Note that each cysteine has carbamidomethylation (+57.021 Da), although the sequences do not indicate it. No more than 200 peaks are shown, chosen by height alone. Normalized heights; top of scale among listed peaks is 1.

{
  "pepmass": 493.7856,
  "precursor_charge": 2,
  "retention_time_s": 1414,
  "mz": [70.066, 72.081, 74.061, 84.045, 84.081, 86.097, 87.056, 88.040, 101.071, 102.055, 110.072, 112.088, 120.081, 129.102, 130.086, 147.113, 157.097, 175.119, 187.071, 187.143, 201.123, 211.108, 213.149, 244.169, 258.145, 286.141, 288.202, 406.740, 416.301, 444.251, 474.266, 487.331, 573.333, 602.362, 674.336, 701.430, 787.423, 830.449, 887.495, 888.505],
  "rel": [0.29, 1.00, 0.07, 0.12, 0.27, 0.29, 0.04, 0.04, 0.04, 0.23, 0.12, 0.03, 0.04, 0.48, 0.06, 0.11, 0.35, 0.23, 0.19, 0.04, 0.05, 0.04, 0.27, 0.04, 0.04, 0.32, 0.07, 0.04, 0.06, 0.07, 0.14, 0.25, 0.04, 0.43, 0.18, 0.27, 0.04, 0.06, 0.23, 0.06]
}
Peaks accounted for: 147.113 y1; 416.301 y3; 487.331 y4; 244.169 y4(2+); 602.362 y5; 701.430 y6; 887.495 y8; 444.251 y8(2+); 157.097 b2; 286.141 b3; 130.086 y1-NH3; 129.102 a2; 258.145 a3; 187.071 int. GE; 72.081 imm V; 84.045 imm E-H2O; 84.081 imm K-NH3; 86.097 imm L/I; 88.040 imm D; 102.055 imm E; 112.088 imm R-NH3; 888.505 y8 M+1
Suggested sequence: VGEVDAIRK
Match probability: 99%
Chemical formula: C42H75N13O14; Calculated mass: 985.5556 Da; Bond coverage: 7 of 8; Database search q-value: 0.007

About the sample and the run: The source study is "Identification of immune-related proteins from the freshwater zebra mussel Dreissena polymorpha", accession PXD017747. Sampled organism(s): Dreissena polymorpha. Hemolymph centrifuged into hemocytes (Tri-reagent extraction) and plasma (acetone precipitation); short SDS-PAGE migration, single band, trypsin digestion; nanoLC C18 90 min gradient, Q Exactive HF data-dependent Top20, spectral counting. The protease used was trypsin. The peptides were measured on Q Exactive HF.